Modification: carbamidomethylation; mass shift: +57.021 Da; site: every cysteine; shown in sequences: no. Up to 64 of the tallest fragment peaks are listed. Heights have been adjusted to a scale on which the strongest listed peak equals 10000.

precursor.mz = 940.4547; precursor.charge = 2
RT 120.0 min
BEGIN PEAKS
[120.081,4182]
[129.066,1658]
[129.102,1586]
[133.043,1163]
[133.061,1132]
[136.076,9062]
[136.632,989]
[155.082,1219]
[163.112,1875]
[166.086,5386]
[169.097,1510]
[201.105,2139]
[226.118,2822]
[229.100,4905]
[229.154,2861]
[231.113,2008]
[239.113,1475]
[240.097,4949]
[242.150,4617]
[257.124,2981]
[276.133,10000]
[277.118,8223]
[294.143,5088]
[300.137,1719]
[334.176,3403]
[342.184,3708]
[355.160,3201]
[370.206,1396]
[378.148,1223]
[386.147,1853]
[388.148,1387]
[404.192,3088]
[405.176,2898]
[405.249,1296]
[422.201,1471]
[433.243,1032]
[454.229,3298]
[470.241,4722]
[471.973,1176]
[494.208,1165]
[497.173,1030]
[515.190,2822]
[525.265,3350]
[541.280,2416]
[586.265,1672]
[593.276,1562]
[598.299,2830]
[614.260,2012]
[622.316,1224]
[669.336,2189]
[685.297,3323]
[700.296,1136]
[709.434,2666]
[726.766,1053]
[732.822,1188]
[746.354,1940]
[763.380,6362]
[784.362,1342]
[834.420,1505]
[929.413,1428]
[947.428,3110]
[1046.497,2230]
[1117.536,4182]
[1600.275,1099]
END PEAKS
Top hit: LGYVCPQEVAPMLQQF
Reliability: high, 99%
Mods: only the fixed ones
Molecular formula: C85H130N20O24S2
Error: -3.2 ppm
Matched intensity: 63%
Bond coverage: 9 of 15
Neutral mass: 1878.895 Da
Peptide ends: one end was not made by the enzyme
Annotated peaks:
BEGIN PEAKS
[120.081,4182] immonium F
[129.066,1658] ?
[129.102,1586] ?
[133.043,1163] immonium C(cam)
[133.061,1132] ?
[136.076,9062] immonium Y
[136.632,989] ?
[155.082,1219] ?
[163.112,1875] ?
[166.086,5386] y1
[169.097,1510] ?
[201.105,2139] ?
[226.118,2822] ?
[229.100,4905] ?
[229.154,2861] ?
[231.113,2008] ?
[239.113,1475] ?
[240.097,4949] ?
[242.150,4617] ?
[257.124,2981] ?
[276.133,10000] y2-H2O
[277.118,8223] y2-NH3
[294.143,5088] y2
[300.137,1719] internal-APM
[334.176,3403] b3
[342.184,3708] internal-PML
[355.160,3201] internal-PQE
[370.206,1396] internal-LQQ
[378.148,1223] ?
[386.147,1853] internal-CPQ
[388.148,1387] ?
[404.192,3088] y3-H2O
[405.176,2898] y3-NH3
[405.249,1296] a4
[422.201,1471] y3
[433.243,1032] b4
[454.229,3298] internal-PQEV
[470.241,4722] internal-PMLQ
[471.973,1176] ?
[494.208,1165] ?
[497.173,1030] ?
[515.190,2822] internal-CPQE
[525.265,3350] internal-PQEVA
[541.280,2416] ?
[586.265,1672] ?
[593.276,1562] b5
[598.299,2830] internal-PMLQQ
[614.260,2012] ?
[622.316,1224] internal-PQEVAP
[669.336,2189] ?
[685.297,3323] ?
[700.296,1136] ?
[709.434,2666] ?
[726.766,1053] ?
[732.822,1188] ?
[746.354,1940] y6-NH3
[763.380,6362] y6
[784.362,1342] ?
[834.420,1505] y7
[929.413,1428] b8-H2O
[947.428,3110] b8
[1046.497,2230] b9
[1117.536,4182] b10
[1600.275,1099] ?
END PEAKS

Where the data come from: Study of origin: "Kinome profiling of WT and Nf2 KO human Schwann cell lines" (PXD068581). Sample species: Homo sapiens. Kinome profiling of an immortalized human Schwann cell line (02.3 2lambda) comparing a control line with three NF2 knockout clones generated by CRISPR-Cas9, to find kinases altered by NF2 loss in schwannoma models. Kinases were enriched by multiplexed inhibitor beads and measured by LC-MS/MS. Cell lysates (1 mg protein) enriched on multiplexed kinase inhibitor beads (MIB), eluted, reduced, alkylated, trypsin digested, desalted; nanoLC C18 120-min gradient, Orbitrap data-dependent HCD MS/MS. Conditions of this sample: strain: hTERT ipn02.3 2lambda Schwann cell line; material: cultured Schwann cells; genotype: NF2 knockout; clone: NF2 knockout clone 3; medium: DMEM with 10% fetal bovine serum; extract: multiplexed kinase inhibitor bead (MIB) enrichment. The peptides come from proteins digested with trypsin. Instrument: Q Exactive HF (fragmentation by HCD).